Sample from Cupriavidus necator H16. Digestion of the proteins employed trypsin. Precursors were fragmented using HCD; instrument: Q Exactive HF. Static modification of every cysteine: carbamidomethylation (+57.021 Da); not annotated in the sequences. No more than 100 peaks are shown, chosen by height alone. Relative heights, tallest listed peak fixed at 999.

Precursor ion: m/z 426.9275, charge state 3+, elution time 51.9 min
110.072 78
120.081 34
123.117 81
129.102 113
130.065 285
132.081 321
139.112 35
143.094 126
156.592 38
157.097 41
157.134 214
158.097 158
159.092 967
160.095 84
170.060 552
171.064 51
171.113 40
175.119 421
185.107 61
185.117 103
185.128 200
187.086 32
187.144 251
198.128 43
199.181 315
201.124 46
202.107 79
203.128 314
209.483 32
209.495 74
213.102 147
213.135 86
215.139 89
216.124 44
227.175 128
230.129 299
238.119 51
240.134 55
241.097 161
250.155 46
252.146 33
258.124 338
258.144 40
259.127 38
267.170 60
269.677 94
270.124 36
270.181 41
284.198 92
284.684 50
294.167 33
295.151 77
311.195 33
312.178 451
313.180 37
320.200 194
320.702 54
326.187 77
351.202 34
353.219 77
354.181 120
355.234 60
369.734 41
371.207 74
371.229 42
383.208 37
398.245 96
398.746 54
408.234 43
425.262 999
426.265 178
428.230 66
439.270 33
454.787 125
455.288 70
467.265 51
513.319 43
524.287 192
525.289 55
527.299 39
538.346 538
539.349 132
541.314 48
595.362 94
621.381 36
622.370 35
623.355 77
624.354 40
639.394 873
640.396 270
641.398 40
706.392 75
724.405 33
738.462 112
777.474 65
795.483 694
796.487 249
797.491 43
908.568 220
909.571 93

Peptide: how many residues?
Residue count: 11.

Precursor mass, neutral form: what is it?
1277.761 Da, calculated as (m/z − 1.00728) × 3.

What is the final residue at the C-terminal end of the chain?
Arginine (R)

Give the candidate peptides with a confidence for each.
WALLGVTIIHR
Confidence: 99%
Other candidates: none found

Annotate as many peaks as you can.
H immonium 110.07
internal GV-CO 129.10
y2++ 156.59
internal GV 157.10
internal AL-CO 157.13
W immonium 159.09
W immonium isotope 160.10
internal LG 171.11
y1 175.12
internal AL 185.13
internal TI-CO 187.14
internal LL-CO 199.18
internal VT 201.12
y3++ 213.14
internal TI 215.14
internal LL 227.18
a2 230.13
internal GVT-H2O 240.13
b2 258.12
internal GVT 258.14
b2 isotope 259.13
y4++ 269.68
internal LGV 270.18
internal LLG 284.20
y2-H2O 294.17
y2-NH3 295.15
y5-H2O++ 311.20
y2 312.18
y2 isotope 313.18
y5++ 320.20
y5++ isotope 320.70
internal ALLG 355.23
y6++ 369.73
b3 371.21
internal LGVT 371.23
y7++ 398.25
y7++ isotope 398.75
y3-NH3 408.23
y3 425.26
y3 isotope 426.27
y8++ 454.79
y8++ isotope 455.29
a5 513.32
y4 538.35
y4 isotope 539.35
b5 541.31
y5-H2O 621.38
b6-H2O 622.37
y5 639.39
y5 isotope 640.40
y5 2nd isotope 641.40
y6 738.46
y7-H2O 777.47
y7 795.48
y7 isotope 796.49
y7 2nd isotope 797.49
y8 908.57
y8 isotope 909.57

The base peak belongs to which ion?
The peak at m/z 425.262 belongs to y3, i.e. the last 3 residues (IHR), charge 1+.

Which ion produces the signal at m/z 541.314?
m/z 541.314 is assigned as b5, that is, the first 5 residues (WALLG), charge 1+.